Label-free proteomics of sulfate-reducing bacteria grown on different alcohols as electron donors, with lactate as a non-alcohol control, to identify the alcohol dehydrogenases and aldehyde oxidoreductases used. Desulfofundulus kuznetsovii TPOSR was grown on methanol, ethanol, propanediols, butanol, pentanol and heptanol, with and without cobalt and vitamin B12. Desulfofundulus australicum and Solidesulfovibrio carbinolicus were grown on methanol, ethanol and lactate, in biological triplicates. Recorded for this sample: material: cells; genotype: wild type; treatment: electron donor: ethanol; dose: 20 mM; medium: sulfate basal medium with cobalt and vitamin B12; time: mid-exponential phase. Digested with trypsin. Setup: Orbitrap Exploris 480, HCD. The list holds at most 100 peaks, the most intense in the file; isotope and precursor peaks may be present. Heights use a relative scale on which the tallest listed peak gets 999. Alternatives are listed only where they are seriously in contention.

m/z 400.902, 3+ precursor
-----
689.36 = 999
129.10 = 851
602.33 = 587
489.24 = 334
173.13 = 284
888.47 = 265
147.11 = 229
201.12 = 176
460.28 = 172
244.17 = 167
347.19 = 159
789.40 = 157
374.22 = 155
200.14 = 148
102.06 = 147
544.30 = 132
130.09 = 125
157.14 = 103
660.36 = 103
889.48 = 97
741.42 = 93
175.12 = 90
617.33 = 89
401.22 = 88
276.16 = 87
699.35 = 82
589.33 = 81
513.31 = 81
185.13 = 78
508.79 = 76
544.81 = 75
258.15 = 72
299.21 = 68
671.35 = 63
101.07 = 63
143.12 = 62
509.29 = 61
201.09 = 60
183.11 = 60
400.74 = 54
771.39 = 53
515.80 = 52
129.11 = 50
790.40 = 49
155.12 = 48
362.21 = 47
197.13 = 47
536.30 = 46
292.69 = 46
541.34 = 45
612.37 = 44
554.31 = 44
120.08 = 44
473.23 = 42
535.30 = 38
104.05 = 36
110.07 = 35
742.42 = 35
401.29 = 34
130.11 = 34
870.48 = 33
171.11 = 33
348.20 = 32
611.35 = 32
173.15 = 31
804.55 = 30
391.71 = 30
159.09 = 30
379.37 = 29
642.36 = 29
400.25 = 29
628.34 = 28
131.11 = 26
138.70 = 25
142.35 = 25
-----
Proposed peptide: LAKVEAELAEK (0.99)
Modified residues: none | Chemical formula: C53H93N13O18 | Theoretical neutral mass: 1199.6762 Da | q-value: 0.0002 | Residues the ladder does not order: none
Ions assigned:
- E immonium, 102.06
- y1-H2O, 129.10
- y1-NH3, 130.09
- y1-H2O iso1, 130.11
- y1, 147.11
- a2, 157.14
- b2, 185.13
- y2-H2O, 258.15
- y2, 276.16
- int(AKV), 299.21
- y3, 347.19
- y3 iso1, 348.20
- b7-H2O(2+), 362.21
- y4, 460.28
- y9(2+), 508.79
- y9(2+) iso1, 509.29
- y10-H2O(2+), 535.30
- b5, 541.34
- y10(2+), 544.30
- y10(2+) iso1, 544.81
- y5, 589.33
- b6, 612.37
- y6-H2O, 642.36
- y6, 660.36
- b7, 741.42
- b7 iso1, 742.42
- y7-H2O, 771.39
- y7, 789.40
- y7 iso1, 790.40
- y8-H2O, 870.48
- y8, 888.47
- y8 iso1, 889.48